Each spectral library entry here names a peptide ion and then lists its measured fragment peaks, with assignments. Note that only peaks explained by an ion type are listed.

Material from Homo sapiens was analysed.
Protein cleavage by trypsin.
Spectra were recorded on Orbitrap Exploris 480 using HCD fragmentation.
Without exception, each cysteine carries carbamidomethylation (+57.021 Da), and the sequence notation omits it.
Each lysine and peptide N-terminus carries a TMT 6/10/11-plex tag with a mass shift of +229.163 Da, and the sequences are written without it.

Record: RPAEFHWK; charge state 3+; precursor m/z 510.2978
110.071;100 [H immonium]
120.081;36 [F immonium]
159.092;10 [W immonium]
230.170;73 [tag ion]
342.204;14 [b4 2+]
350.212;7 [y3 2+]
376.276;64 [y1]
386.267;9 [b1]
415.740;6 [b5 2+]
484.268;8 [b6 2+]
504.622;8 [precursor-NH3 3+]
537.336;5 [b3-NH3]
562.355;56 [y2]
577.309;5 [b7 2+]
666.380;16 [b4-NH3]
683.408;13 [b4]
699.414;7 [y3]
802.478;8 [a5]
813.444;11 [b5-NH3]
830.468;8 [b5]
939.536;5 [a6]
967.533;8 [b6]
Certainty: strong